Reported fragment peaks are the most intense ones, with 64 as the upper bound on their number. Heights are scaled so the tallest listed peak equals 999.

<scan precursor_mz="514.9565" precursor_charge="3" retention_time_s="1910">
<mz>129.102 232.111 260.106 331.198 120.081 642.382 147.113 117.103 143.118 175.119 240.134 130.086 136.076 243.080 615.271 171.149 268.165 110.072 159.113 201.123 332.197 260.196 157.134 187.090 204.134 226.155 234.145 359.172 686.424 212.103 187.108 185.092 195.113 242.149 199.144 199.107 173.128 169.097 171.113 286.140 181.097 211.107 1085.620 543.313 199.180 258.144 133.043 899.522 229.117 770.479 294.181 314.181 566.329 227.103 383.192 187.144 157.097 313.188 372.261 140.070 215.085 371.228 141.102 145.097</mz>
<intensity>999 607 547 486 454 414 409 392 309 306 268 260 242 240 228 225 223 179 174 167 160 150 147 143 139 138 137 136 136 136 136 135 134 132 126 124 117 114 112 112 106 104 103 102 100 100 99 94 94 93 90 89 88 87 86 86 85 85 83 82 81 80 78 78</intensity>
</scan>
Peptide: VC[Carbamidomethyl]VVSVEKPTLPSK - high
Molecular formula: C68H119N17O21S | Calculated mass: 1541.8487 Da | Matched intensity: 39% | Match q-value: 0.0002 | Protein match: DNA-directed RNA polymerase, mitochondrial (POLRMT, O00411) | Residues: 412-425 | Protein's organism: Homo sapiens | Observed mass: 1541.848 Da | Order taken from the database: V1-C2, S5-V6, P9-L11
Peak annotations:
y1-H2O	129.102
y1-NH3	130.086
imm C(cam)	133.043
y1	147.113
y3-H2O 2+	157.097
a2	232.111
y2	234.145
b2	260.106
y3-H2O	313.188
y3	331.198
b3	359.172
y10 2+	543.313
y6	642.382
y7	770.479
y8	899.522
y10	1085.620

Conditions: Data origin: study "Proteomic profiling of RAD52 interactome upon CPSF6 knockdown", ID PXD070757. The analysed material came from Homo sapiens. For digestion, trypsin was used. The instrument in this experiment was Q Exactive; ions were fragmented by HCD.